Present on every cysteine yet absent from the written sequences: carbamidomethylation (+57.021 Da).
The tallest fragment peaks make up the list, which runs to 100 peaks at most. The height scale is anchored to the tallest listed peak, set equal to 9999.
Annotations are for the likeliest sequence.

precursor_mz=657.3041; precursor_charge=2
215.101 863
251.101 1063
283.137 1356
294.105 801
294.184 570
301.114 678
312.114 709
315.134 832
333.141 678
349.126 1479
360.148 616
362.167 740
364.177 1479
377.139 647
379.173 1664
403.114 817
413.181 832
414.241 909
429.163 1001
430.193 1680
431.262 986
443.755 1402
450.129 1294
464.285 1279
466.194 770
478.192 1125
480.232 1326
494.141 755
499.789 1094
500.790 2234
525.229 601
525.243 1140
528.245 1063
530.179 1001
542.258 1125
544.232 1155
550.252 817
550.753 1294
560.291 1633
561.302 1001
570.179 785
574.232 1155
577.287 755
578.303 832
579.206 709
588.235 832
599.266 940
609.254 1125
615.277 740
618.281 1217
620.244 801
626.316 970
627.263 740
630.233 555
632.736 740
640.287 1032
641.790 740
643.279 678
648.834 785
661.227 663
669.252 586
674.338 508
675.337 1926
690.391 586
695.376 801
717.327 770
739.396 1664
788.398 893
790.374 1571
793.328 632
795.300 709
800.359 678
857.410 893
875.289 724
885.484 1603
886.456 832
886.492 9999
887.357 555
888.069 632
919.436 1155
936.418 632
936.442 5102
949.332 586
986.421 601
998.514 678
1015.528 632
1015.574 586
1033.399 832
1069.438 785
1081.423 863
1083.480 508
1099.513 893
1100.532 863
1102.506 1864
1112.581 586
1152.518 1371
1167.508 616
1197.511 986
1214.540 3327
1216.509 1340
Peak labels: 431.262 y4 | 674.338 y6 +NE | 936.442 y8 +FD | 1099.513 y9 +Y | 550.252 y9²⁺ | 1214.540 y10 +D | 215.101 b2 +VD | 525.229 b4 +YF | 1167.508 b10 | 414.241 y4-NH3 | 1197.511 y10-NH3 | 599.266 y10-NH3²⁺
Call: VDYFDNEGNIK, 90%
Modified residues: none
Chemical formula: C58H84N14O21
Calculated mass: 1312.5935 Da
Error: +0.1 ppm
Matched intensity: 15%
Bond coverage: 7 of 10
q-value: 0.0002
Taxon: Flavobacterium johnsoniae
Observed mass: 1312.594 Da
Stretches of unproven order: N6-E7, G8-I10

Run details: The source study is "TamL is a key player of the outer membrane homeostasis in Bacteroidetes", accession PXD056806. Organism(s): Flavobacterium johnsoniae. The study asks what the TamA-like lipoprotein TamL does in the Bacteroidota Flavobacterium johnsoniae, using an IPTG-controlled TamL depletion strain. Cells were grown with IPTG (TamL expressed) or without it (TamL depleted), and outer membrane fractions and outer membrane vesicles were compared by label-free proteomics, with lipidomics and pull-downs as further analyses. Sample conditions: medium: CYE medium. enzyme=trypsin. The peptides were measured on timsTOF Pro.